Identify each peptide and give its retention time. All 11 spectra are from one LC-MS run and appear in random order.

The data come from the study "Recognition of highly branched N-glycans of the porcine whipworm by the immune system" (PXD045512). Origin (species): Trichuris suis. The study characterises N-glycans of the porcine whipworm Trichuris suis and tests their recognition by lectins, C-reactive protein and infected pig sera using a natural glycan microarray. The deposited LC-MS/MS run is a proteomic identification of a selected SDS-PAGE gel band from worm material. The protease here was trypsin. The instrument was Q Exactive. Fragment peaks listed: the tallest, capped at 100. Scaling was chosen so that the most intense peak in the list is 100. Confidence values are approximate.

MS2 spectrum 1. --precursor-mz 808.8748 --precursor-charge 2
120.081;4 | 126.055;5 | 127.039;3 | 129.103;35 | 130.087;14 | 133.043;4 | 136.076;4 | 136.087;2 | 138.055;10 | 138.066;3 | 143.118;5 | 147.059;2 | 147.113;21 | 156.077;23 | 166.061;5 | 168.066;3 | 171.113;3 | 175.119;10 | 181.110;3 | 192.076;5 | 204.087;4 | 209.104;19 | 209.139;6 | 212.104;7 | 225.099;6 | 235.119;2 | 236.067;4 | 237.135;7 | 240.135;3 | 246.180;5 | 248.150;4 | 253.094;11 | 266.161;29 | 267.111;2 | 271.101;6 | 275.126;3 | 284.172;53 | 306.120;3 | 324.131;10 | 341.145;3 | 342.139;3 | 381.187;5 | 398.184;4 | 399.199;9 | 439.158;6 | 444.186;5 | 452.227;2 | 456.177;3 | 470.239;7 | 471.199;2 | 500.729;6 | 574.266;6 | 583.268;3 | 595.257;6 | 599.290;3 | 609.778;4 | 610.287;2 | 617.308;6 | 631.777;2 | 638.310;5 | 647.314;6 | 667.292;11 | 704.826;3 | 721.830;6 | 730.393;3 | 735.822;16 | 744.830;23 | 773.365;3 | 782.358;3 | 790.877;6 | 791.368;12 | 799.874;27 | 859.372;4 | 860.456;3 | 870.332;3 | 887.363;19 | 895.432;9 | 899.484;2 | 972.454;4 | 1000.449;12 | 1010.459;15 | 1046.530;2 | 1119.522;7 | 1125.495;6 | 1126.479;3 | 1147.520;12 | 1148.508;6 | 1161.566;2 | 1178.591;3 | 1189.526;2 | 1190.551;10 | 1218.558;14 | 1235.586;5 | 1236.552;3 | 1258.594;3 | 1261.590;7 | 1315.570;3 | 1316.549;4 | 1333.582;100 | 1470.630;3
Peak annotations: 1333.582 is b11, 284.172 is y2, 129.103 is y1-H2O, 266.161 is y2-H2O, 799.874 is p-H2O^2, 147.113 is y1, 887.363 is b7, 209.104 is b2, 735.822 is b12^2, 130.087 is y1-NH3, 1218.558 is b10, 1147.520 is b9, 1000.449 is b8, 667.292 is b11^2, 253.094 is int. HD, 324.131 is b3, 399.199 is y3, 1119.522 is a9, 470.239 is y4, 647.314 is y10^2, 574.266 is b9^2, 439.158 is b4, 595.257 is b5, 225.099 is int. HD-CO, 617.308 is y5, 500.729 is b8^2, 444.186 is b7^2, 381.187 is y3-H2O, 638.310 is y10-H2O^2, 972.454 is a8, 120.081 is imm. F, 1316.549 is b11-NH3, 609.778 is b10^2, 859.372 is a7, 136.076 is imm. Y, 1178.591 is y9, 181.110 is a2, 306.120 is b3-H2O, 773.365 is y12^2, 1470.630 is b12, 704.826 is y11^2, 599.290 is y5-H2O, 730.393 is y6, 1315.570 is b11-H2O, 870.332 is b7-NH3, 471.199 is int. FADH, 1161.566 is y9-NH3, 452.227 is y4-H2O
Peptide: AHDDRYEIFADHK
Certainty: 99%
Elution time: 23.1 minutes

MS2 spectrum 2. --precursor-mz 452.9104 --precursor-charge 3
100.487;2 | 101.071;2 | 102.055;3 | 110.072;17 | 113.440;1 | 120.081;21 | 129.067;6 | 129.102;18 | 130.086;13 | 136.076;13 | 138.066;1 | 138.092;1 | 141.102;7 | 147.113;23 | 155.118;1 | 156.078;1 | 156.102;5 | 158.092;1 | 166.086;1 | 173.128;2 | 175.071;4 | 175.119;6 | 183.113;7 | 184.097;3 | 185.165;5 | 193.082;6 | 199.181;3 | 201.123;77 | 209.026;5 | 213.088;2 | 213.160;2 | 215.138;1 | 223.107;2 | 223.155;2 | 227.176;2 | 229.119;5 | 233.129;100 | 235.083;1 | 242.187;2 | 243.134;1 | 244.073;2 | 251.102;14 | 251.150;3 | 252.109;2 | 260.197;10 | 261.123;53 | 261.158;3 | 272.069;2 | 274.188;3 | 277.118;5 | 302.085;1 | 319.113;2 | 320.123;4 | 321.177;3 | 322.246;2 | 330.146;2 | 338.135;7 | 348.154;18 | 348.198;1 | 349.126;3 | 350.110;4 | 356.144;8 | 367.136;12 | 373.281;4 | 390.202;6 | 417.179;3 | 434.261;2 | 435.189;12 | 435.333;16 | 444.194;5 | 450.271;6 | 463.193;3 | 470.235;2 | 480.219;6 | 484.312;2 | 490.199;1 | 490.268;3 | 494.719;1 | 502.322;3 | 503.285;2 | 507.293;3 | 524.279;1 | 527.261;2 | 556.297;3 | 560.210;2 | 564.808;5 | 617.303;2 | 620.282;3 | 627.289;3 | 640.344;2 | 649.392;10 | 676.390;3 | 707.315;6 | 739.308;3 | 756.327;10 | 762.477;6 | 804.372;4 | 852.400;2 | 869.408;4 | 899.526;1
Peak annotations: 201.123 is a2, 147.113 is y1, 120.081 is imm. F, 129.102 is y1-H2O, 110.072 is imm. H, 130.086 is y1-NH3, 367.136 is int. DNH, 649.392 is y5, 260.197 is y2, 480.219 is int. LDNH, 390.202 is int. IFE, 762.477 is y6, 450.271 is y7^2, 229.119 is b2, 564.808 is y9^2, 373.281 is y3, 556.297 is y9-NH3^2, 502.322 is y4, 507.293 is y8^2, 102.055 is imm. E, 242.187 is y2-H2O, 503.285 is int. IFEI, 484.312 is y4-H2O, 527.261 is int. HIFE, 899.526 is y7
Peptide: DLDNHIFEILK
Certainty: 99%
Elution time: 36.1 minutes

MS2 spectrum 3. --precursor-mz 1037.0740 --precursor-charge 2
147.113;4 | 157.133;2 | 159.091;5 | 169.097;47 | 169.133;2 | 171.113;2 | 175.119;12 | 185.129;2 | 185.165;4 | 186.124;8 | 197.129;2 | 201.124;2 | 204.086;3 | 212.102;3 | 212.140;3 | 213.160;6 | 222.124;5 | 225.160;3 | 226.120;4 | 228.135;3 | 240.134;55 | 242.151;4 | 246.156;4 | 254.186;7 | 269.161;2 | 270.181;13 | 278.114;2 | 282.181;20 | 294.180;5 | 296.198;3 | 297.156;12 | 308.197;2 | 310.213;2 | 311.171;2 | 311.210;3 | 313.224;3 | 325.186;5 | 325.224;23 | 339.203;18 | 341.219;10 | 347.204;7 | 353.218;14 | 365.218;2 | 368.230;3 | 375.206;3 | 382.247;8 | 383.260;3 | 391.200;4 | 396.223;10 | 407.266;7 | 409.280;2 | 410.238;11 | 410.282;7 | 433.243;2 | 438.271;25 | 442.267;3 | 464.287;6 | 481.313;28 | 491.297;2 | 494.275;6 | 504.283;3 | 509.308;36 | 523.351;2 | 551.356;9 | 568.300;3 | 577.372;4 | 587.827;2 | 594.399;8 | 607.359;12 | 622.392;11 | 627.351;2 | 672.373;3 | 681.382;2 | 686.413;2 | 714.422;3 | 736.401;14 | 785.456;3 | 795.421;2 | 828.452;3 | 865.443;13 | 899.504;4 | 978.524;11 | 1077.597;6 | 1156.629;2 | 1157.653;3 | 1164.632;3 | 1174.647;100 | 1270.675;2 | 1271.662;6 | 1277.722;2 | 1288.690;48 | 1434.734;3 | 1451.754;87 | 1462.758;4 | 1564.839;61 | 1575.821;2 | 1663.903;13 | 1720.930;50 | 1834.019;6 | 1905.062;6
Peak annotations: 1174.647 is y10, 1451.754 is y12, 1564.839 is y13, 240.134 is b3, 1720.930 is y15, 1288.690 is y11, 169.097 is b2, 509.308 is b6, 481.313 is a6, 438.271 is int. PAIGV, 325.224 is a4, 282.181 is int. PAI, 339.203 is int. PAIG, 353.218 is b4, 736.401 is y6, 270.181 is int. IGV, 1663.903 is y14, 865.443 is y7, 175.119 is y1, 607.359 is y5, 978.524 is y8, 622.392 is b7, 410.238 is b5, 341.219 is int. AIGV, 551.356 is int. PAIGVI, 594.399 is a7, 382.247 is a5, 347.204 is y3, 1271.662 is y11-NH3, 1077.597 is y9, 1905.062 is y17, 213.160 is int. VI, 494.275 is y4, 1834.019 is y16, 222.124 is b3-H2O, 899.504 is b9, 391.200 is int. IYN, 185.165 is int. VI-CO, 242.151 is int. AIG, 246.156 is y2, 1434.734 is y12-NH3, 785.456 is b8, 212.140 is a3, 212.102 is int. NP, 568.300 is int. PVLEE, 681.382 is int. PVLEEL, 1156.629 is y10-H2O, 157.133 is int. AI-CO, 197.129 is int. PV, 433.243 is int. GVIY, 1270.675 is y11-H2O, 169.133 is int. PV-CO, 185.129 is int. AI, 491.297 is b6-H2O, 278.114 is int. YN, 171.113 is int. IG, 310.213 is int. PVL, 587.827 is y10^2, 311.171 is int. NPV
Peptide: APAIGVIYNPVLEELFTAR
Certainty: 99%
Elution time: 45.8 minutes

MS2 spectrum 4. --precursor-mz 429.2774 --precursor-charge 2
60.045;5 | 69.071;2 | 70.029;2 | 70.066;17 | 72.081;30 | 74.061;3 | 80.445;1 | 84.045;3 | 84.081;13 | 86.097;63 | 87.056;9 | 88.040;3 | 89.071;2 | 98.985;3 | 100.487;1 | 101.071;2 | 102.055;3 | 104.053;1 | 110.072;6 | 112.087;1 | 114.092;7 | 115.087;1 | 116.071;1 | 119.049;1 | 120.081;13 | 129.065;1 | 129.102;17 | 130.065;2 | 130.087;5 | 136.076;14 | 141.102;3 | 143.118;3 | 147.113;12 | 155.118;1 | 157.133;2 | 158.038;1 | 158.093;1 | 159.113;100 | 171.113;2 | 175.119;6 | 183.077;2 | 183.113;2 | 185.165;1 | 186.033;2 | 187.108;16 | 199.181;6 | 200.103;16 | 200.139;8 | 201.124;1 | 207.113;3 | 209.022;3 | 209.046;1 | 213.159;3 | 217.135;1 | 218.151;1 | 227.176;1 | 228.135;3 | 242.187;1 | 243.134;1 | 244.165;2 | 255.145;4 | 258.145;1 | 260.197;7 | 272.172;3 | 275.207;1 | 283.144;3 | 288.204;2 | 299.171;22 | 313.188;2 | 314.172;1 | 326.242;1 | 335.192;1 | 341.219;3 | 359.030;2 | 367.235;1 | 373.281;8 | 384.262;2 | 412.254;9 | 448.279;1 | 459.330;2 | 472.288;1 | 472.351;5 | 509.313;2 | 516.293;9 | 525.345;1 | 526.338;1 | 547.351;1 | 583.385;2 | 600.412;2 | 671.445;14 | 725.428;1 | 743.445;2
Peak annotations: 159.113 is a2, 86.097 is imm. L/I, 72.081 is imm. V, 299.171 is int. VAQ, 129.102 is y1-H2O, 187.108 is b2, 200.103 is int. AQ, 671.445 is y6, 84.081 is imm. K-NH3, 147.113 is y1, 412.254 is int. AQVL, 373.281 is y3, 200.139 is int. QV-CO, 260.197 is y2, 199.181 is int. LL-CO, 472.351 is y4, 60.045 is a1, 130.087 is y1-NH3, 213.159 is int. VL, 228.135 is int. QV, 143.118 is int. VA-CO, 84.045 is imm. Q-NH3, 341.219 is int. QVL, 171.113 is int. VA, 101.071 is imm. Q, 583.385 is y5-NH3, 600.412 is y5, 326.242 is int. VLL, 227.176 is int. LL, 185.165 is int. VL-CO, 258.145 is b3, 242.187 is y2-H2O
Peptide: SVAQVLLK
Certainty: 99%
Elution time: 28.3 minutes

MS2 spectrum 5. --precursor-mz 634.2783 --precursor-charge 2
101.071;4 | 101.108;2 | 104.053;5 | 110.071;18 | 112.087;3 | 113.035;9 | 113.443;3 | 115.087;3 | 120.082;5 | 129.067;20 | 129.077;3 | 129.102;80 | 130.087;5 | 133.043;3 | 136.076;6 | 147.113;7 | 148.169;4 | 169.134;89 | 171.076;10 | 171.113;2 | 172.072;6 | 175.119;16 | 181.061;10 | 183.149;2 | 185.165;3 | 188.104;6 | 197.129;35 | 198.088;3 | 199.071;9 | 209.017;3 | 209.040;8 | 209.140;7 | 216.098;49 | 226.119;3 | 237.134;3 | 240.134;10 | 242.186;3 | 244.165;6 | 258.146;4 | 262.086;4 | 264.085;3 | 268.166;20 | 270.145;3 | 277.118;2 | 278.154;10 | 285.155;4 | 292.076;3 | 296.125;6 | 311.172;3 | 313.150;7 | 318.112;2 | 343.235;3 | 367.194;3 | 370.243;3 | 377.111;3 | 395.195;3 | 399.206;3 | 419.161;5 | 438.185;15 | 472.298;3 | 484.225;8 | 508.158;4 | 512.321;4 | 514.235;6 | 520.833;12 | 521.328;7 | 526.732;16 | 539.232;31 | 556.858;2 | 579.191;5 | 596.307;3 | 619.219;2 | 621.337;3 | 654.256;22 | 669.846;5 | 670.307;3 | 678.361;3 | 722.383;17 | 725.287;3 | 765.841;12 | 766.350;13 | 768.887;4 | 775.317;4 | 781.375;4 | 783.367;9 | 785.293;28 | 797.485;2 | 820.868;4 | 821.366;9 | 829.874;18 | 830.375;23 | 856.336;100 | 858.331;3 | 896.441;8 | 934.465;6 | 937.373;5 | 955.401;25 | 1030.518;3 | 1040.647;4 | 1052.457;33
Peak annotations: 856.336 is y7, 129.102 is y1-H2O, 216.098 is b2, 1052.457 is y9, 539.232 is y4, 785.293 is y6, 955.401 is y8, 830.375 is b8, 654.256 is y5, 268.166 is int. PVA, 526.732 is y9^2, 438.185 is y3, 278.154 is y2, 199.071 is b2-NH3, 147.113 is y1, 313.150 is b3, 296.125 is b3-NH3, 188.104 is a2, 514.235 is int. PVAMD, 104.053 is imm. M, 130.087 is y1-NH3, 419.161 is int. AMDT, 285.155 is a3, 133.043 is imm. C(cam), 198.088 is b2-H2O, 395.195 is b4-NH3, 399.206 is int. PVAM, 311.172 is int. NPV, 377.111 is int. DTC(cam), 101.108 is imm. K, 318.112 is int. AMD
Peptide: TNPVAMDTC(cam)MK
Certainty: 99%
Elution time: 25.2 minutes

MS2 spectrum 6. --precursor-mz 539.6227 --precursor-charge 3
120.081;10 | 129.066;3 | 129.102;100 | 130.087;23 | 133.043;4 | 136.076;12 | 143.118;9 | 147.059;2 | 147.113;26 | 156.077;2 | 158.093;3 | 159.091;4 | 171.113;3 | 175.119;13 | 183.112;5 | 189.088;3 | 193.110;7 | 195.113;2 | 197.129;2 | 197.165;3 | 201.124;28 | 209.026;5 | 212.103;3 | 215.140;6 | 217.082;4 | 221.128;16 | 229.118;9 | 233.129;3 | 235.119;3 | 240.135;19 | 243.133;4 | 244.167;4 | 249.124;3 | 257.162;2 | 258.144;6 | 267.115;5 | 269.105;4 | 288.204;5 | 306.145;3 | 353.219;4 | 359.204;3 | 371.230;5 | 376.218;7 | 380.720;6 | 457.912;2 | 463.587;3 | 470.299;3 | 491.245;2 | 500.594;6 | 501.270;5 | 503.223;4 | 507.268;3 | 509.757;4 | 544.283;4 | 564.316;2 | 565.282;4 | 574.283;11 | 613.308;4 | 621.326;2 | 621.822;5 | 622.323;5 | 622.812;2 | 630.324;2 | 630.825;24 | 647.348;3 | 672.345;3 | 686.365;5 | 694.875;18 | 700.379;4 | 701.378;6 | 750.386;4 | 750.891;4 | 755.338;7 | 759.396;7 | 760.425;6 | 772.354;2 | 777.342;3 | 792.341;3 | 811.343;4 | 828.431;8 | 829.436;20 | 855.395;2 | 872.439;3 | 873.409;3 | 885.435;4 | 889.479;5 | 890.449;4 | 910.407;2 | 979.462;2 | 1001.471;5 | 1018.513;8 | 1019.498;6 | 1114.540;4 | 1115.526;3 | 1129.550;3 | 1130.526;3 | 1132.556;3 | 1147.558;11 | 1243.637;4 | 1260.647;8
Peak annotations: 129.102 is y1-H2O, 201.124 is a2, 147.113 is y1, 630.825 is y10^2, 130.087 is y1-NH3, 694.875 is y11^2, 574.283 is y9^2, 1147.558 is y9, 229.118 is b2, 1260.647 is y10, 1018.513 is y8, 759.396 is y12^2, 376.218 is y3, 760.425 is y6, 258.144 is y2-NH3, 380.720 is y6^2, 622.323 is y10-H2O^2+i, 686.365 is y11-NH3^2, 889.479 is y7, 371.230 is int. EKL, 621.822 is y10-H2O^2, 353.219 is int. EKL-H2O, 565.282 is y9-H2O^2, 509.757 is y8^2, 750.891 is y12-NH3^2, 750.386 is y12-H2O^2, 872.439 is y7-NH3, 1130.526 is y9-NH3, 647.348 is y5, 470.299 is b4, 463.587 is y11^3, 1129.550 is y9-H2O, 621.326 is b10^2, 257.162 is y2-H2O, 630.324 is y5-NH3, 491.245 is y4
Peptide: VEKLEEELRDTQK
Certainty: 99%
Elution time: 23.6 minutes

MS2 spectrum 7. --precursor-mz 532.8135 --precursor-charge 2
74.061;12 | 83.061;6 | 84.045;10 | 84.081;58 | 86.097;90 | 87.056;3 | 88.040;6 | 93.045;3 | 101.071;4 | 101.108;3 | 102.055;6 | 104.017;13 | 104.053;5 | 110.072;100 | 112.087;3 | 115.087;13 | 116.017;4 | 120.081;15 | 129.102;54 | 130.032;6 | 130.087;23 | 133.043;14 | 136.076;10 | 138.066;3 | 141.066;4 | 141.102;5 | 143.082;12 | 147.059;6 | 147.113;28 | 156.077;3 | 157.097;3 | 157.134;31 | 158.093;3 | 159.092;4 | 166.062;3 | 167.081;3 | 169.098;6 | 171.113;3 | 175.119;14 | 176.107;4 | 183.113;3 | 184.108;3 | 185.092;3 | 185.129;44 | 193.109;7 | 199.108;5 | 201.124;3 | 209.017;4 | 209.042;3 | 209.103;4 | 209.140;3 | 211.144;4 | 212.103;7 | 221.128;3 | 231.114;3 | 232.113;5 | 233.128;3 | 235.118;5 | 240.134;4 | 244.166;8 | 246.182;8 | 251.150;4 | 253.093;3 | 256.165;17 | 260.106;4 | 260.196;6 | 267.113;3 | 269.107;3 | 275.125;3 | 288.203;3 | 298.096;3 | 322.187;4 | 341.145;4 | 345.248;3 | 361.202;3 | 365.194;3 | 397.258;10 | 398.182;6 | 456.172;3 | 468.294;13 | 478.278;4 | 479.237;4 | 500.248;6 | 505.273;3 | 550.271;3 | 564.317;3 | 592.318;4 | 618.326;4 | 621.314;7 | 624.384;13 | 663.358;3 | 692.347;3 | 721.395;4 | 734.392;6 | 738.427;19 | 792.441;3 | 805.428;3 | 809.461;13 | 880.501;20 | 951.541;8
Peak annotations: 110.072 is imm. H, 86.097 is imm. L/I, 84.081 is imm. K-NH3, 129.102 is y1-H2O, 185.129 is b2, 157.134 is a2, 147.113 is y1, 130.087 is y1-NH3, 880.501 is y9, 738.427 is y7, 256.165 is b3, 468.294 is y4, 624.384 is y6, 809.461 is y8, 115.087 is int. AA-CO, 143.082 is int. AA, 397.258 is y3, 951.541 is y10, 260.196 is y2, 251.150 is int. HI, 209.103 is int. AH, 322.187 is int. AHI, 721.395 is y7-NH3, 361.202 is y7-NH3^2, 792.441 is y8-NH3, 805.428 is b9, 87.056 is imm. N, 101.108 is imm. K, 365.194 is int. GVAH, 157.097 is int. GV, 171.113 is int. VA
Peptide: IAAANGVAHIK
Certainty: 99%
Elution time: 21.4 minutes

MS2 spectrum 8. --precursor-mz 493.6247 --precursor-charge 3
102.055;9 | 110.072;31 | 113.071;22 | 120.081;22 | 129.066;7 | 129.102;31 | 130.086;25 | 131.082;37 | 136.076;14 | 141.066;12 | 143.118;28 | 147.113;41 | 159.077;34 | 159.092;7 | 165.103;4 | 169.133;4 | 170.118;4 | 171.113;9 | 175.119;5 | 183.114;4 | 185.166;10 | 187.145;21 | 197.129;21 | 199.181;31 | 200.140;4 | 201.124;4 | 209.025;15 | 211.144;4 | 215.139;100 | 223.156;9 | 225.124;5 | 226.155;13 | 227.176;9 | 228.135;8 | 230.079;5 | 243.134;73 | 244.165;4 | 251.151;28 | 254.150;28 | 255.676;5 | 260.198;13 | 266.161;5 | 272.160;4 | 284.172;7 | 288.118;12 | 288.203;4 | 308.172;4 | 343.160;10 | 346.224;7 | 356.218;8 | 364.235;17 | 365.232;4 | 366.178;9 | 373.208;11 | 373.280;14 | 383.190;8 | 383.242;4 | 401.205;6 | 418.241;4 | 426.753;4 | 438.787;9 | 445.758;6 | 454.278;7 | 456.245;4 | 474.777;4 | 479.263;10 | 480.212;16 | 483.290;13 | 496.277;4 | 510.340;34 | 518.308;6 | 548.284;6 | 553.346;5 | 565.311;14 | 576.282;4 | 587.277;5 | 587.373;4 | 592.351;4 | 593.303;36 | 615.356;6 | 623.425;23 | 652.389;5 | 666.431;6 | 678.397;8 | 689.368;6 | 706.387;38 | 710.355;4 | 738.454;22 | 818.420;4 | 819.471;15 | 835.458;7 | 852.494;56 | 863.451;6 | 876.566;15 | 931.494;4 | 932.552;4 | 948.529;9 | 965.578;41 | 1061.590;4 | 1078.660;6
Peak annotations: 852.494 is y7, 965.578 is y8, 147.113 is y1, 131.082 is a2, 510.340 is y4, 159.077 is b2, 129.102 is y1-H2O, 110.072 is imm. H, 254.150 is b3-H2O, 130.086 is y1-NH3, 623.425 is y5, 738.454 is y6, 187.145 is y3^2, 364.235 is int. IHL, 373.280 is y3, 483.290 is y8^2, 260.198 is y2, 141.066 is b2-H2O, 373.208 is a4, 343.160 is int. LND, 479.263 is int. DIHL, 102.055 is imm. E, 366.178 is int. DIH, 383.190 is b4-H2O, 356.218 is int. IEI, 835.458 is y7-NH3, 1078.660 is y9, 401.205 is b4, 255.676 is y4^2, 652.389 is y11-NH3^2, 496.277 is b5-H2O, 244.165 is a3, 474.777 is y8-NH3^2, 426.753 is y7^2, 272.160 is b3, 418.241 is y7-NH3^2, 456.245 is int. ILND
Peptide: GTIEILNDIHLIK
Certainty: 99%
Elution time: 35.6 minutes

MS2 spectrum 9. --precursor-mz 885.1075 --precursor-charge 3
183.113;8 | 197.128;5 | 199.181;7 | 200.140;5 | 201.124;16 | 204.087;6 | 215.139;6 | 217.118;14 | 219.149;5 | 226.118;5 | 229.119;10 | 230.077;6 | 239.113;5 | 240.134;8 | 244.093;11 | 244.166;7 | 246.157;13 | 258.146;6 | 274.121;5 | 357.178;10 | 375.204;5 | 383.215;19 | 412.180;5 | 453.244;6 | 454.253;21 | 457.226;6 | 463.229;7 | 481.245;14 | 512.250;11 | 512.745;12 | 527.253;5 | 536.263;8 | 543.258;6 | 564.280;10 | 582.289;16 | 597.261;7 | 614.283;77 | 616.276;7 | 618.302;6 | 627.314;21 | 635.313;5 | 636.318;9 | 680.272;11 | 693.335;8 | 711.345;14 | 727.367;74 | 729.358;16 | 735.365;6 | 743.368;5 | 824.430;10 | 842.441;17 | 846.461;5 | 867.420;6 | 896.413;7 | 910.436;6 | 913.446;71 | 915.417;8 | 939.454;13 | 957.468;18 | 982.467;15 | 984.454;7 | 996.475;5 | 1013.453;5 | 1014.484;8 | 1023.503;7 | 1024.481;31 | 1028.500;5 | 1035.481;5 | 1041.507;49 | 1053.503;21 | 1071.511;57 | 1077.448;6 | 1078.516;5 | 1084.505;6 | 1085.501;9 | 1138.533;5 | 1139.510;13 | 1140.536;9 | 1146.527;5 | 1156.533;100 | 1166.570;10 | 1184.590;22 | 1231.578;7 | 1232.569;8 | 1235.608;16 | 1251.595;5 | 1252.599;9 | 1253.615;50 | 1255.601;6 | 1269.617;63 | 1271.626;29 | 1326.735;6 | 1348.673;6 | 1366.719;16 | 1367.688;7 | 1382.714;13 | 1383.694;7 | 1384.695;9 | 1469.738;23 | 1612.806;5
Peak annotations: 1156.533 is y9, 614.283 is y5, 727.367 is y6, 913.446 is y7, 1269.617 is y10, 1071.511 is b10, 1253.615 is b12-H2O, 1041.507 is y8, 1024.481 is y8-NH3, 1271.626 is b12, 1469.738 is y12, 1184.590 is b11, 454.253 is y4, 1053.503 is b10-H2O, 627.314 is b12-H2O^2, 383.215 is y3, 957.468 is b8, 842.441 is b7, 201.124 is int. IS, 582.289 is b5, 729.358 is b6, 711.345 is b6-H2O, 481.245 is b4, 1139.510 is y9-NH3, 246.157 is y2, 939.454 is b8-H2O, 512.745 is y8-NH3^2, 244.093 is int. DQ, 229.119 is int. LD, 564.280 is b5-H2O, 824.430 is b7-H2O, 357.178 is int. IDQ, 636.318 is b12^2, 1252.599 is y10-NH3, 536.263 is b10^2, 183.113 is int. IS-H2O, 1014.484 is b9, 240.134 is int. GIS-H2O, 896.413 is y7-NH3, 597.261 is y5-NH3, 463.229 is b4-H2O, 453.244 is a4, 258.146 is int. GIS, 215.139 is int. TL, 230.077 is int. DGG, 735.365 is y12^2, 543.258 is int. IDQW, 457.226 is y7^2, 197.128 is int. TL-H2O, 635.313 is y10^2, 1251.595 is y10-H2O, 996.475 is b9-H2O, 274.121 is int. IC(cam), 527.253 is b10-H2O^2, 239.113 is int. HT, 1138.533 is y9-H2O
Peptide: ETLHTFLDGGISIIDQWIC(cam)AHAR
Certainty: 99%
Elution time: 45.4 minutes

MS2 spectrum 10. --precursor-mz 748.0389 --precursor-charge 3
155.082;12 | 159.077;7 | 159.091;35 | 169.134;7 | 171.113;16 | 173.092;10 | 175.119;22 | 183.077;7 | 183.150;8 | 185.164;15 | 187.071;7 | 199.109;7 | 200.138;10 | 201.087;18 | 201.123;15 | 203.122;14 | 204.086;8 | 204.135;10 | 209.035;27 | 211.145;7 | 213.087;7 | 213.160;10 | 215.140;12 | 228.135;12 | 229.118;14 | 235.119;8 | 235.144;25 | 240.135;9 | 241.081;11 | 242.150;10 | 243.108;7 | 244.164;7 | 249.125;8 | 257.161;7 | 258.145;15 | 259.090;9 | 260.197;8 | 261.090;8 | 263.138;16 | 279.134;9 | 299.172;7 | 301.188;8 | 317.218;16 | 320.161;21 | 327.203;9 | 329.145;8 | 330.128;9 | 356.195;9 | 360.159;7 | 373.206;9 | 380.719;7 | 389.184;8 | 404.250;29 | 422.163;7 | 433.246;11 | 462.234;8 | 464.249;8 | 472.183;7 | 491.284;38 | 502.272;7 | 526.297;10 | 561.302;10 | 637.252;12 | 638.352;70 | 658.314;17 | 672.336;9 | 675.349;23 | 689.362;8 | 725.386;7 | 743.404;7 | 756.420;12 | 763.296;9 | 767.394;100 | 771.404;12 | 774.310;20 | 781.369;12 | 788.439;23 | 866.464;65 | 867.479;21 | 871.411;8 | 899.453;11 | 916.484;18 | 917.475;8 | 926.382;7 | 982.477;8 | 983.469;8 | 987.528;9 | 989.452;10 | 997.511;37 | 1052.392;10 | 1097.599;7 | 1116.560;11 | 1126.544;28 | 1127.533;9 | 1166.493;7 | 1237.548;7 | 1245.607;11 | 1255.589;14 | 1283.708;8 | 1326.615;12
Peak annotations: 767.394 is y7, 638.352 is y6, 866.464 is y8, 491.284 is y5, 997.511 is y9, 404.250 is y4, 1126.544 is y10, 235.144 is a2, 675.349 is b6, 788.439 is b7, 320.161 is b3, 201.087 is int. AE, 916.484 is b8, 658.314 is b6-NH3, 171.113 is int. GL, 317.218 is y3, 263.138 is b2, 201.123 is int. VE-CO, 258.145 is int. SGL, 1255.589 is y11, 229.118 is int. VE, 771.404 is b7-NH3, 1326.615 is y12, 228.135 is int. NI, 241.081 is int. EE-H2O, 1116.560 is b10, 899.453 is b8-NH3, 433.246 is b4, 1245.607 is b11, 242.150 is int. LQ, 173.092 is int. AE-CO, 200.138 is int. NI-CO, 561.302 is b5, 987.528 is b9, 259.090 is int. EE, 356.195 is int. LQN, 240.135 is int. SGL-H2O, 330.128 is int. AEE, 261.090 is int. EM, 462.234 is int. YGLQ, 329.145 is int. QAE, 260.197 is y2, 299.172 is int. GLQ, 183.077 is int. AE-H2O, 360.159 is int. EMV, 243.108 is int. QN
Peptide: VYGLQNIQAEEMVEFSSGLK
Certainty: 99%
Elution time: 39.2 minutes

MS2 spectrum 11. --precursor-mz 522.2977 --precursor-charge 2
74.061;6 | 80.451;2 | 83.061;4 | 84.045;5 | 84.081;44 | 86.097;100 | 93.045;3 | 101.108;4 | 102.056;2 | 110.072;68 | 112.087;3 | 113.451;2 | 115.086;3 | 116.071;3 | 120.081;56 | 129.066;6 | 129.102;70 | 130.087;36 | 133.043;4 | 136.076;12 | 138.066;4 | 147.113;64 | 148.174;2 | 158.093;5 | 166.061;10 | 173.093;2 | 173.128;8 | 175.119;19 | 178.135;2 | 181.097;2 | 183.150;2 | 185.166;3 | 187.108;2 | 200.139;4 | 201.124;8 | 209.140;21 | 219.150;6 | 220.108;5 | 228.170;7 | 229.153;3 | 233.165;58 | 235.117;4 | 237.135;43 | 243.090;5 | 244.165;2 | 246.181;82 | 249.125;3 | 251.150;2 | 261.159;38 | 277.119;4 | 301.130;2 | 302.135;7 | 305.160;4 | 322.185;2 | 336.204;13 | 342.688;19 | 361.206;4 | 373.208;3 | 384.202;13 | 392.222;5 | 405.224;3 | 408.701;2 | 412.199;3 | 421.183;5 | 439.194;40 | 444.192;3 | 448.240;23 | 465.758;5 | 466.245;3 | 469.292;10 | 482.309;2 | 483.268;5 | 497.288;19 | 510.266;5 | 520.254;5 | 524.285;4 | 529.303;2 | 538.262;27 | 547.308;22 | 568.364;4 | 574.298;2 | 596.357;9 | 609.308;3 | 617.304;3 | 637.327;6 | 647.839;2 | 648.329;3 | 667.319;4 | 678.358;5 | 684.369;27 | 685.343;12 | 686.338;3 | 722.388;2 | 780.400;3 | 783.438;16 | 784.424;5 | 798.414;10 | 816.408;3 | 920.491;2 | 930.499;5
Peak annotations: 86.097 is imm. L/I, 246.181 is y2, 129.102 is y1-H2O, 110.072 is imm. H, 147.113 is y1, 233.165 is a2, 120.081 is imm. F, 84.081 is imm. K-NH3, 237.135 is int. VH, 439.194 is int. HVSD, 261.159 is b2, 130.087 is y1-NH3, 684.369 is y6, 448.240 is y4, 547.308 is y5, 209.140 is int. VH-CO, 497.288 is b4, 342.688 is y6^2, 783.438 is y7, 384.202 is int. FVH, 336.204 is int. VHV, 469.292 is a4, 798.414 is b7, 596.357 is b5, 302.135 is int. VSD, 228.170 is y2-H2O, 392.222 is y7^2, 483.268 is int. FVHV, 465.758 is y8^2, 930.499 is y8, 101.108 is imm. K, 568.364 is a5, 361.206 is y3, 229.153 is y2-NH3, 780.400 is b7-H2O, 187.108 is int. VS, 529.303 is y5-H2O
Peptide: IFVHVSDVK
Certainty: 99%
Elution time: 25.0 minutes